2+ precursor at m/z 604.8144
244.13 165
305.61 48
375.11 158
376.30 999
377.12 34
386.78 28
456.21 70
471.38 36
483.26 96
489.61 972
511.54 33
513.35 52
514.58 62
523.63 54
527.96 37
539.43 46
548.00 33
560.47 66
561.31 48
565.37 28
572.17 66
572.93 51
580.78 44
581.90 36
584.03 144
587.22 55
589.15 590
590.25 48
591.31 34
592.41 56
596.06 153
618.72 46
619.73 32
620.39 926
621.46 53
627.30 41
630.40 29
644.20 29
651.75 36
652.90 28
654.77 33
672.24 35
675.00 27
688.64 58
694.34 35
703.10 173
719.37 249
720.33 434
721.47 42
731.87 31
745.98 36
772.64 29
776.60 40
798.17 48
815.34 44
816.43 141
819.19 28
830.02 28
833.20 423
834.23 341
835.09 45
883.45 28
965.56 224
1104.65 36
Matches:
1. NEMDVMIK[+229.1629] (confidence 99%)
Precursor error: -0.1 ppm
Intensity explained: 74%
Bond coverage: 6 of 7
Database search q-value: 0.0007
Source protein: Inositol monophosphatase 1 (Impa1, O55023)
Neutral mass: 1207.614 Da
Peak annotations: 244.13 (b(2)), 375.11 (b(3)), 376.30 (y(1)), 377.12 (y(1) iso1), 471.38 (y(2)-H2O), 483.26 (y(6)++), 489.61 (y(2)), 572.17 (b(5)-NH3), 589.15 (b(5)), 590.25 (b(5) iso1), 596.06 (prec-H2O++), 620.39 (y(3)), 621.46 (y(3) iso1), 703.10 (b(6)-NH3), 719.37 (y(4)), 720.33 (b(6)), 721.47 (b(6) iso1), 815.34 (b(7)-H2O), 816.43 (y(5)-H2O or b(7)-NH3), 833.20 (b(7)), 965.56 (y(6))

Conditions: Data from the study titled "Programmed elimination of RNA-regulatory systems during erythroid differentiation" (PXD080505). Organisms in this study: Homo sapiens and Mus musculus. The study asks how the CTLH (GID) ubiquitin ligase complex, directed by YPEL5, eliminates RNA-regulatory proteins during late erythropoiesis. These runs are the 12 basic reversed-phase fractions of one TMT-multiplexed proteomics experiment on sorted blood reticulocytes, apparently comparing mice deficient in UBE2H or MAEA (CTLH pathway components) with controls. Sorted reticulocytes lysed in urea, reduced/alkylated, chloroform-methanol precipitated, Trypsin/LysC digested, TMT labeled, pooled, basic pH reversed-phase fractionated (12 fractions), nanoLC on Accucore C18, Orbitrap Lumos/Ascend with FAIMS in SPS-MS3 mode. The sample: material: sorted blood reticulocytes; method: TMT multiplexed, SPS-MS3 with FAIMS; fraction: BPRP fraction 07. Proteins were subjected to digestion with trypsin. Fragment ions were generated by CID. Fragments were measured at unit resolution, so match them within 0.5 m/z.